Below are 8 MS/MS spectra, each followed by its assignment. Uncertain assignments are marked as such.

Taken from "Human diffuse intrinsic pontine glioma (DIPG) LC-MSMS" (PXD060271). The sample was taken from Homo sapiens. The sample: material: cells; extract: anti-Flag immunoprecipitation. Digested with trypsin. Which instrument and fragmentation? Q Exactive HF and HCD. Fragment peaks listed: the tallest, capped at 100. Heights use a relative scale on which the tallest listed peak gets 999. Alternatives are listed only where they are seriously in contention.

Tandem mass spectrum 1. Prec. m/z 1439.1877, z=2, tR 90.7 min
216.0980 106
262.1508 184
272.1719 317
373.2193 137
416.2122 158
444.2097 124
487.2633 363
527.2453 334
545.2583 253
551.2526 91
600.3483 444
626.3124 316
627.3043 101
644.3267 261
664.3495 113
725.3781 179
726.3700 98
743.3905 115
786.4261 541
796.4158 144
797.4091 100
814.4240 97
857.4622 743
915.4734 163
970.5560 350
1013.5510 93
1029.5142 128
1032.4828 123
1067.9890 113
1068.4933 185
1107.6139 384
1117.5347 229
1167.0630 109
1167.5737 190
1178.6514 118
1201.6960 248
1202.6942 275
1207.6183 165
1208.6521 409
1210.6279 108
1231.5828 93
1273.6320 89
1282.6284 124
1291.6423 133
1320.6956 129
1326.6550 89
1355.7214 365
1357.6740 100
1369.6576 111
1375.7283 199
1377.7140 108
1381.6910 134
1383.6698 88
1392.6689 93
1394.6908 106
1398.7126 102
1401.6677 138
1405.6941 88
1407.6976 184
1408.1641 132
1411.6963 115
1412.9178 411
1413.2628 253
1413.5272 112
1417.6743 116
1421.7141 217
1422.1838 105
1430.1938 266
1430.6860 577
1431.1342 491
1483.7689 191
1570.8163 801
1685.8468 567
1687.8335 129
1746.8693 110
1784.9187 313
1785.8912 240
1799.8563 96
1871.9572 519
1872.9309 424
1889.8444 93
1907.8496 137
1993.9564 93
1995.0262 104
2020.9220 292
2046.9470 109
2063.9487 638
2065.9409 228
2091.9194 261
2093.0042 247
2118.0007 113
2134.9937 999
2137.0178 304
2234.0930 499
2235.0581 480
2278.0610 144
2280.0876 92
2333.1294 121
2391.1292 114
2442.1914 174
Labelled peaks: none
Candidate peptides: none found

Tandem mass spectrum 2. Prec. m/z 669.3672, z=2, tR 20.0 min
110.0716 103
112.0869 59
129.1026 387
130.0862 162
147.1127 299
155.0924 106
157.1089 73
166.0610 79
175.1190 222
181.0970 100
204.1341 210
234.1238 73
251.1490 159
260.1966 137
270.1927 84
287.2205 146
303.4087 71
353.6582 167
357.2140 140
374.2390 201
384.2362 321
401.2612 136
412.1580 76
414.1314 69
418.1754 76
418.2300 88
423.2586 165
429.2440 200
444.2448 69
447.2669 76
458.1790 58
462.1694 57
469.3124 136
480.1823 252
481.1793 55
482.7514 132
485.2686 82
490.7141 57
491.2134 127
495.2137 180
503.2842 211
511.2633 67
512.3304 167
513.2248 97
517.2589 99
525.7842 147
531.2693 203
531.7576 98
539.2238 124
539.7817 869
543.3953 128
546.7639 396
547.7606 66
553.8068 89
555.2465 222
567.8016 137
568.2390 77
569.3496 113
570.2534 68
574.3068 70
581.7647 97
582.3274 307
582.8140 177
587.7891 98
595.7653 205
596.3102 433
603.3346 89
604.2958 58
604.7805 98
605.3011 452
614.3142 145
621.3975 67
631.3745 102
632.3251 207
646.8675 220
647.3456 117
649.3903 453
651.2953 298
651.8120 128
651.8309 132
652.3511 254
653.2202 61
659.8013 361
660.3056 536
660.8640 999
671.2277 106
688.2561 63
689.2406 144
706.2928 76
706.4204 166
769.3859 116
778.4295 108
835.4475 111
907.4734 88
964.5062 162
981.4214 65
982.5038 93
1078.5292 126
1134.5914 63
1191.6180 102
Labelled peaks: [(147.1127, "y1 +K"), (260.1966, "y2 +L"), (374.2390, "y3 +N"), (503.2842, "y4 +E"), (632.3251, "y5 +E"), (769.3859, "y6 +H"), (270.1927, "b2 +RL"), (384.2362, "b3 +N"), (569.3496, "b4 +K(+57.02)"), (706.4204, "b5 +H"), (835.4475, "b6 +E"), (418.2300, "b6++"), (964.5062, "b7 +E"), (482.7514, "b7++"), (1078.5292, "b8 +N"), (539.7817, "b8++"), (1191.6180, "b9 +L"), (596.3102, "b9++"), (129.1026, "y1-H2O"), (130.0862, "y1-NH3"), (357.2140, "y3-NH3"), (485.2686, "y4-H2O"), (614.3142, "y5-H2O"), (582.8140, "y9-NH3++"), (531.2693, "b8-NH3++"), (660.8640, "parent-NH3++"), (110.0716, "immonium H"), (112.0869, "immonium R-NH3")]
Candidate peptides: {"RLNK(+57.02)HEENLK": "tentative", "RLNKH(+57.02)EENLK": "speculative"}
Positional isomers that this scan does not fully resolve.

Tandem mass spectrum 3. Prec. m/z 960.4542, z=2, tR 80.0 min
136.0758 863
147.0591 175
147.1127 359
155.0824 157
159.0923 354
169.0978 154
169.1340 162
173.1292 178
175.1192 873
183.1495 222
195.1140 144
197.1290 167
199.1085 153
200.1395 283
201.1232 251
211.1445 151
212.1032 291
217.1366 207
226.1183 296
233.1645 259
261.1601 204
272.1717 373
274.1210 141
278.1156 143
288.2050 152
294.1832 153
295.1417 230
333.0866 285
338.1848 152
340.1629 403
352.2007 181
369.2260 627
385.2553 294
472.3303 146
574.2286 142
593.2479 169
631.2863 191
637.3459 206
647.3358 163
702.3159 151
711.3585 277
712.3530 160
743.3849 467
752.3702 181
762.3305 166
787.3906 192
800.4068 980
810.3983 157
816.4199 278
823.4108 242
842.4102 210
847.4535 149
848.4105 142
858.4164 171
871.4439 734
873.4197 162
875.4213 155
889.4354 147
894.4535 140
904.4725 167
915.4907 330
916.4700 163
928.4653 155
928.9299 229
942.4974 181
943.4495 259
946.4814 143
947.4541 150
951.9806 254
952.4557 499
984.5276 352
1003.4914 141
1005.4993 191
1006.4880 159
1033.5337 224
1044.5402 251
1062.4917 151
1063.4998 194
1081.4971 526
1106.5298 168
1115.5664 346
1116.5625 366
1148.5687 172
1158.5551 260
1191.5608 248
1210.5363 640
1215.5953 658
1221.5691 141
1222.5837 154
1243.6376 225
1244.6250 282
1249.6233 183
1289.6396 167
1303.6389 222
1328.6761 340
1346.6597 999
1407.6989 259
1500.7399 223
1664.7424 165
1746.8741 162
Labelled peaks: [(175.1192, "y1 +R"), (288.2050, "y2 +L"), (385.2553, "y3 +P"), (847.4535, "y7"), (1033.5337, "y8 +E(+57.02)"), (1148.5687, "y9 +D"), (1249.6233, "y10 +T"), (1346.6597, "y11 +P"), (274.1210, "b2 +WS"), (574.2286, "b5 +GNE"), (159.0923, "immonium W")]
Candidate peptides: {"WSGNEPTDE(+57.02)FSDLPLR": "speculative", "WSGNEPTDEFSD(+57.02)LPLR": "speculative"}
Positional isomers that this scan does not fully resolve.

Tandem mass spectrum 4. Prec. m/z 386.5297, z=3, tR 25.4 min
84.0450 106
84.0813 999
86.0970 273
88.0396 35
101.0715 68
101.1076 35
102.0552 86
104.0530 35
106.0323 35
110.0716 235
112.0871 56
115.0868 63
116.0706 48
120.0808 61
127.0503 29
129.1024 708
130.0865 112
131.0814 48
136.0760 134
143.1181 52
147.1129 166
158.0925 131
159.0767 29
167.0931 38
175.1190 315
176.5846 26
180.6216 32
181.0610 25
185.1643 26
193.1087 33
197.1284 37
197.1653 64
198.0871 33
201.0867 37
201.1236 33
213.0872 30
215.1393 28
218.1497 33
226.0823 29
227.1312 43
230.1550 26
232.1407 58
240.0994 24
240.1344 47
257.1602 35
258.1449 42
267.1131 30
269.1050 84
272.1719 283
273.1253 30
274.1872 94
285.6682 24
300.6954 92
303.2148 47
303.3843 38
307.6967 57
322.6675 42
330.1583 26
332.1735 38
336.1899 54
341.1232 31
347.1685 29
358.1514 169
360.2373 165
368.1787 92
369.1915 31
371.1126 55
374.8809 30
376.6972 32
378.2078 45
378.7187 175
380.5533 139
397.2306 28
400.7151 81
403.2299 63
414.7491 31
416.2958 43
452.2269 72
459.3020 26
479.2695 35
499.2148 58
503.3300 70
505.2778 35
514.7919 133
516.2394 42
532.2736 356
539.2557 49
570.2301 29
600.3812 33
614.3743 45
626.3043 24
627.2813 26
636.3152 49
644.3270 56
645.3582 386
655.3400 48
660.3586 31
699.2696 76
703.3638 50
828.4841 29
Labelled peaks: [(175.1190, "y1 +R"), (303.2148, "y2 +K"), (360.2373, "y3 +G"), (180.6216, "y3++"), (459.3020, "y4 +V"), (230.1550, "y4++"), (703.3638, "y6 +DE"), (400.7151, "y7++ +P"), (332.1735, "y8+++ +H(+57.02)"), (358.1514, "b2 +YH(+57.02)"), (570.2301, "b4 +PD"), (699.2696, "b5 +E"), (158.0925, "y1-NH3"), (285.6682, "y5-H2O++"), (330.1583, "a2"), (84.0450, "immonium E-H2O"), (84.0813, "immonium K-NH3"), (88.0396, "immonium D"), (101.1076, "immonium K"), (102.0552, "immonium E"), (110.0716, "immonium H"), (112.0871, "immonium R-NH3"), (136.0760, "immonium Y")]
Candidate peptides: {"YH(+57.02)PDEVGKR": "tentative", "(+57.02)-YHPDEVGKR": "speculative"}
Positional isomers that this scan does not fully resolve.

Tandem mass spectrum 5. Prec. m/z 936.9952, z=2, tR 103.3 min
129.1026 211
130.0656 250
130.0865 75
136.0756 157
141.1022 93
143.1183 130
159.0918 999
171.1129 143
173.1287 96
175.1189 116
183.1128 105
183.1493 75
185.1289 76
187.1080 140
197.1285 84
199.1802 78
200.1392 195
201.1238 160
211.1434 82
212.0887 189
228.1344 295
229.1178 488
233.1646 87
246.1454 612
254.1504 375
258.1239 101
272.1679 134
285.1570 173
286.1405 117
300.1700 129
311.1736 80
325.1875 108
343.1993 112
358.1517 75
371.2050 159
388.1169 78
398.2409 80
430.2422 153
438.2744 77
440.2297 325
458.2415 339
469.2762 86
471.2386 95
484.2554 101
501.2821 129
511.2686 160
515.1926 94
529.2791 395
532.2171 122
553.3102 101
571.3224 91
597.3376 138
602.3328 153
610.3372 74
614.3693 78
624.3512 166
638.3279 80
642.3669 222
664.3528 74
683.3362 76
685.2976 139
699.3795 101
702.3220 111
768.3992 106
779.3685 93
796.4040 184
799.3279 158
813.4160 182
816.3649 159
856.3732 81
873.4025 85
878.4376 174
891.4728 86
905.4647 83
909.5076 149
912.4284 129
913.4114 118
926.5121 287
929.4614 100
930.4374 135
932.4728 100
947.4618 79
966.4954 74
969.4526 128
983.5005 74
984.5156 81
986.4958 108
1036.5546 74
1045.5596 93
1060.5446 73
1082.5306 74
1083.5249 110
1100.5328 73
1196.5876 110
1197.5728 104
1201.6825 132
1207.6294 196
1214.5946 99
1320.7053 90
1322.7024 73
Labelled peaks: [(246.1454, "y2 +NL"), (602.3328, "y5 +WGL"), (947.4618, "y9"), (1060.5446, "y10 +I"), (458.2415, "b4"), (529.2791, "b5 +A"), (642.3669, "b6 +L"), (699.3795, "b7 +G"), (926.5121, "b9 +NI"), (228.1344, "y2-H2O"), (229.1178, "y2-NH3"), (398.2409, "y4-H2O"), (930.4374, "y9-NH3"), (1214.5946, "y12-NH3"), (254.1504, "b3-H2O"), (440.2297, "b4-H2O"), (511.2686, "b5-H2O"), (624.3512, "b6-H2O"), (796.4040, "b8-NH3"), (501.2821, "a5"), (614.3693, "a6"), (285.1570, "LGN internal"), (358.1517, "NWG internal"), (471.2386, "NWGL internal"), (159.0918, "immonium W")]
Candidate peptides: {"ASLWALGNIGSSNWGLNL": "good"}

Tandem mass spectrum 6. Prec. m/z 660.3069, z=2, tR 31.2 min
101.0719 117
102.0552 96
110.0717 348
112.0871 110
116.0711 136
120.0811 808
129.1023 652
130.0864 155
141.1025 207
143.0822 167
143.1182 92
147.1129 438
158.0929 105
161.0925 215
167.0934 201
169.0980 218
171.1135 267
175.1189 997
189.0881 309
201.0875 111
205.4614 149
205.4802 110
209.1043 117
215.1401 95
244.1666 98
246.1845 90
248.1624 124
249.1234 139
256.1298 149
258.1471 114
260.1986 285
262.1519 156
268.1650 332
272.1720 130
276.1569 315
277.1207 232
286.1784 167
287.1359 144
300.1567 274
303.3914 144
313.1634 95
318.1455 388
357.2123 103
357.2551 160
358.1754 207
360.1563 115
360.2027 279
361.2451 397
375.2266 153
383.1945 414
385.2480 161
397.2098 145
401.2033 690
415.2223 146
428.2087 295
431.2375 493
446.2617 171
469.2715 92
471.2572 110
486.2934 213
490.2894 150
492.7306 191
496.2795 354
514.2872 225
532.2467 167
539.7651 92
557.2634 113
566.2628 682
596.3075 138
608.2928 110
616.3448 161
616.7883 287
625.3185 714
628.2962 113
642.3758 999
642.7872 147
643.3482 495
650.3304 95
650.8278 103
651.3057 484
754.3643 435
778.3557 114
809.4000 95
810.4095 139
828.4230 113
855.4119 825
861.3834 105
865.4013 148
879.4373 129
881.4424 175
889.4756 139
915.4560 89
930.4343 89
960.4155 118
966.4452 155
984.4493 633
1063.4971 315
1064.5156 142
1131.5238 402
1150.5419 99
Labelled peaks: [(175.1189, "y1 +R"), (360.2027, "y3 +GQ"), (431.2375, "y4 +A"), (625.3185, "y5 +H(+57.02)"), (313.1634, "y5++"), (754.3643, "y6 +E"), (855.4119, "y7 +T"), (428.2087, "y7++"), (984.4493, "y8 +E"), (492.7306, "y8++"), (1131.5238, "y9 +F"), (566.2628, "y9++"), (616.7883, "y10++ +T"), (189.0881, "b2 +ST"), (960.4155, "b8"), (158.0929, "y1-NH3"), (608.2928, "y5-NH3"), (966.4452, "y8-H2O"), (557.2634, "y9-H2O++"), (318.1455, "b3-H2O"), (161.0925, "a2"), (651.3057, "parent-H2O++"), (101.0719, "immonium Q"), (102.0552, "immonium E"), (110.0717, "immonium H"), (112.0871, "immonium R-NH3"), (120.0811, "immonium F")]
Candidate peptides: {"STFETEH(+57.02)AGQR": "fair"}

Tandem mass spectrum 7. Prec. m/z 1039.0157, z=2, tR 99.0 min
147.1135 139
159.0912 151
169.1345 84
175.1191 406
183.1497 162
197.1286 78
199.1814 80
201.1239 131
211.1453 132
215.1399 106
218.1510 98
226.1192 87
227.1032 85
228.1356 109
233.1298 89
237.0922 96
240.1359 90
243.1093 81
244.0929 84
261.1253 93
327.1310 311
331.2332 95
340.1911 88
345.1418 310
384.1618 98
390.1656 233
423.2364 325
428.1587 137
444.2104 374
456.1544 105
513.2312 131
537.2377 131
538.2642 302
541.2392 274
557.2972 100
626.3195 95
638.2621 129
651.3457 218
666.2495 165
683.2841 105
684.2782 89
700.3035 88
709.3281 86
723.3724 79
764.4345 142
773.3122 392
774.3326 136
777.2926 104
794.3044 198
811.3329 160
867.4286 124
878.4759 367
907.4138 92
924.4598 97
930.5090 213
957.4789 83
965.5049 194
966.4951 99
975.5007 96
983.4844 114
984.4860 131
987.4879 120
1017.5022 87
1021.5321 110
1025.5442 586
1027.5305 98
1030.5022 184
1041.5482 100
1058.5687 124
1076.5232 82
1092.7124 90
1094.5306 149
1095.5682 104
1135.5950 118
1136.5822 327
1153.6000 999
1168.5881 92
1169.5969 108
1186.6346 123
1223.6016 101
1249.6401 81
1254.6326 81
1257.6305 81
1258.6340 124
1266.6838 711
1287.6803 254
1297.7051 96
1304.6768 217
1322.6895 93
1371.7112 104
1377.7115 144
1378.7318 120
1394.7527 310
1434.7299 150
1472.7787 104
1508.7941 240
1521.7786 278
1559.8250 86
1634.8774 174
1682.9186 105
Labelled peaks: [(175.1191, "y1 +R"), (423.2364, "y3 +FT"), (538.2642, "y4 +D"), (651.3457, "y5 +L"), (764.4345, "y6 +L"), (878.4759, "y7 +N"), (1025.5442, "y8 +F"), (1153.6000, "y9 +Q"), (1266.6838, "y10 +I"), (1394.7527, "y11 +Q"), (1508.7941, "y12 +N"), (683.2841, "b6"), (811.3329, "b7 +Q"), (1135.5950, "y9-H2O"), (1136.5822, "y9-NH3"), (1377.7115, "y11-NH3"), (666.2495, "b6-NH3"), (794.3044, "b7-NH3"), (1030.5022, "parent-NH3++"), (228.1356, "NL internal"), (243.1093, "NQ internal"), (456.1544, "D(-18.01)DGW internal"), (159.0912, "immonium W")]
Candidate peptides: {"LD(-18.01)DGWNQIQFNLLDFTR": "tentative", "LDD(-18.01)GWNQIQFNLLDFTR": "tentative"}
Positional isomers that this scan does not fully resolve.

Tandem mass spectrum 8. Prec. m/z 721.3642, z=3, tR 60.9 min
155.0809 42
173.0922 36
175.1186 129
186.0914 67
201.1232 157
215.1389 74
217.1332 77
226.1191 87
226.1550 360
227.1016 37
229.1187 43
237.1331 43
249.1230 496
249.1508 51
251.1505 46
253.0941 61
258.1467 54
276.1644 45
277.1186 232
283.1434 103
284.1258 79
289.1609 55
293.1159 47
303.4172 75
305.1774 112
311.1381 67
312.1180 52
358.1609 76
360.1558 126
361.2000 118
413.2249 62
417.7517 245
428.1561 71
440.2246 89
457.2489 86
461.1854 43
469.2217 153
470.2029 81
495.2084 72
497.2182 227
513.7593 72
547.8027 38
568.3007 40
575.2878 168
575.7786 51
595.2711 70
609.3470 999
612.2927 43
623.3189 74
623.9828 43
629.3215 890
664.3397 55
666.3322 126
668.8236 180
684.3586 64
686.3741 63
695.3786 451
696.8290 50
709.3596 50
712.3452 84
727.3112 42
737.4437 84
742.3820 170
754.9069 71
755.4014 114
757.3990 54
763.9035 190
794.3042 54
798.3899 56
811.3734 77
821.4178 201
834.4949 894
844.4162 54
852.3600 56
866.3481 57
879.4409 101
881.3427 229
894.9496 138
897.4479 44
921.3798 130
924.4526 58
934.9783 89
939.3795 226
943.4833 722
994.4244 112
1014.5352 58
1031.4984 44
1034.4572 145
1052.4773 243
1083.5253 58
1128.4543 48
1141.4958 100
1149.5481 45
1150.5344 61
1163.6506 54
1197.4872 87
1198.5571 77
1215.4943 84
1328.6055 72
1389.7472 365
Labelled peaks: [(175.1186, "y1 +R"), (276.1644, "y2 +T"), (413.2249, "y3 +H"), (609.3470, "y5 +PV"), (305.1774, "y5++"), (737.4437, "y6 +K"), (834.4949, "y7 +P"), (417.7517, "y7++"), (1163.6506, "y10 +ESI"), (1389.7472, "y12 +PE"), (695.3786, "y12++"), (763.9035, "y13++ +H"), (821.4178, "y14++ +D"), (894.9496, "y15++ +F"), (943.4833, "y16++ +P"), (629.3215, "y16+++"), (277.1186, "b2 +FE"), (1128.4543, "b9"), (1215.4943, "b10 +S"), (686.3741, "y12-H2O++"), (754.9069, "y13-H2O++"), (755.4014, "y13-NH3++"), (934.9783, "y16-NH3++"), (852.3600, "b7-H2O"), (1197.4872, "b10-H2O"), (249.1230, "a2"), (201.1232, "SI internal"), (226.1550, "PK internal"), (227.1016, "EP internal"), (237.1331, "VH internal"), (253.0941, "DH internal"), (360.1558, "PFD internal")]
Candidate peptides: {"FEPFDHPEESIPKPVHTR": "firm"}